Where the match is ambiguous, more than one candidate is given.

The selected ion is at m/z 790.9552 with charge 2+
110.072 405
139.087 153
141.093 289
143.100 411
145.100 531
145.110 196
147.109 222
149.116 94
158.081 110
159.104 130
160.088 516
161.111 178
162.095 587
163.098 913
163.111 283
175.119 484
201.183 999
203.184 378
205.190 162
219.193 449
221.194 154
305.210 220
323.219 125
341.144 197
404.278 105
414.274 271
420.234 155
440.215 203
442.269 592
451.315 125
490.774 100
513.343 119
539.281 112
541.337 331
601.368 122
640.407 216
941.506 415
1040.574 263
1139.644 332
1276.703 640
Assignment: [iTRAQ8plex]-HVVPNEVVVQ[Deamidated]R
Confidence in the match: 95%
Other candidates: n/a
PTMs: an iTRAQ 8-plex tag on the N-terminus and deamidation on Q10
Chemical formula: C63[13C]7H117N20[15N]O20
Calculated mass: 1579.8989 Da
Matched intensity: 34%
Backbone bonds with an ion: 5 of 10
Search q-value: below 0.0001
Neutral mass: 1579.896 Da
Ions assigned: 175.12 = y1; 601.37 = y5; 941.51 = y8; 1040.57 = y9; 1139.64 = y10; 442.27 = b1; 541.34 = b2; 640.41 = b3; 490.77 = b6++; 414.27 = a1; 513.34 = a2; 341.14 = int(PNE); 440.22 = int(VPNE); 539.28 = int(PNEVV); 110.07 = H immonium

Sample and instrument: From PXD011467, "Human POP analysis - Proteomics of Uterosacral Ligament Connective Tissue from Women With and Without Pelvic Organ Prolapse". Derived from Homo sapiens. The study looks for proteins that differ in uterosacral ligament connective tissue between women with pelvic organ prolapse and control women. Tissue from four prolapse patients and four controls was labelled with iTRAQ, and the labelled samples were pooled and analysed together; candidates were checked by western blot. Tissue ground in liquid nitrogen, extracted in SDS/DTT/Tris buffer at 95 °C with sonication, tryptic digestion, iTRAQ labelling, LC-MS/MS on a Q Exactive. Sample details: material: uterosacral ligament connective tissue. The digesting enzyme was trypsin. Mass spectrometer used: Q Exactive.